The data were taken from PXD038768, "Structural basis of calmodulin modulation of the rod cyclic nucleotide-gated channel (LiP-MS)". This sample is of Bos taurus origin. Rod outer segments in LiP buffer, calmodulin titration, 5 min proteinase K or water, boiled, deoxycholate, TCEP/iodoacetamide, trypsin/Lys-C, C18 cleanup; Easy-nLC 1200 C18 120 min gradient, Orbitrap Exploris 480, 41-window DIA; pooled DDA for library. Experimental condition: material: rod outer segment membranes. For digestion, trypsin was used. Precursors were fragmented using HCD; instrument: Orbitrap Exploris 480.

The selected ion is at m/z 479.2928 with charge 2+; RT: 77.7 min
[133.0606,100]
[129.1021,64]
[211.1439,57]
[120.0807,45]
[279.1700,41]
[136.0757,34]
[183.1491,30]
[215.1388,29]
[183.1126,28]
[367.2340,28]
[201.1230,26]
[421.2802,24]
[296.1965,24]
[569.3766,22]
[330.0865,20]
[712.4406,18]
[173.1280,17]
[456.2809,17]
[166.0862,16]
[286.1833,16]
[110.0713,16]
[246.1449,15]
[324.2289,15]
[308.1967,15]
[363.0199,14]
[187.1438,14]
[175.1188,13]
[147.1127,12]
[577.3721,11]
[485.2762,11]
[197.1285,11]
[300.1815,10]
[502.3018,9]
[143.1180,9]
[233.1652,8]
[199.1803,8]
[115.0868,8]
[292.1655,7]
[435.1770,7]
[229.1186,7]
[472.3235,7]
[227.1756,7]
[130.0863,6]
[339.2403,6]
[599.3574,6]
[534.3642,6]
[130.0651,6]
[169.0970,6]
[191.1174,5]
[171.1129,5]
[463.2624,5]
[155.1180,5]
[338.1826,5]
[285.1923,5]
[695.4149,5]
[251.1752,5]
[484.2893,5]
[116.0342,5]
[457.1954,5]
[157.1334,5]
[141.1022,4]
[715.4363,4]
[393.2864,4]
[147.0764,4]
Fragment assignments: [(116.03, "y1-NH3"), (133.06, "y1"), (136.08, "immonium Y"), (229.12, "y2-NH3"), (246.14, "y2"), (292.17, "b2"), (300.18, "b5++"), (308.20, "internal-PLP"), (324.23, "internal-LPL"), (339.24, "internal-KPL"), (421.28, "internal-PLPL"), (456.28, "y4"), (484.29, "b4-H2O"), (485.28, "b4-NH3"), (502.30, "b4"), (534.36, "internal-PLPLI"), (599.36, "b5"), (695.41, "b6-NH3"), (712.44, "b6")]
Peptide call: YKPLPLIN (confidence 0.99)
Modifications: none | Chemical formula: C47H76N10O11 | Calculated mass: 956.5695 Da | Error: +1.6 ppm | Share of listed intensity explained: 31% | Bonds covered: 5 of 7 | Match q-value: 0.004 | From protein: Phosphatidylinositol-3-phosphatase SAC1 (SACM1L, A6QL88) | Protein positions: 272-279 | Taxon: Bos taurus | Neutral mass: 956.571 Da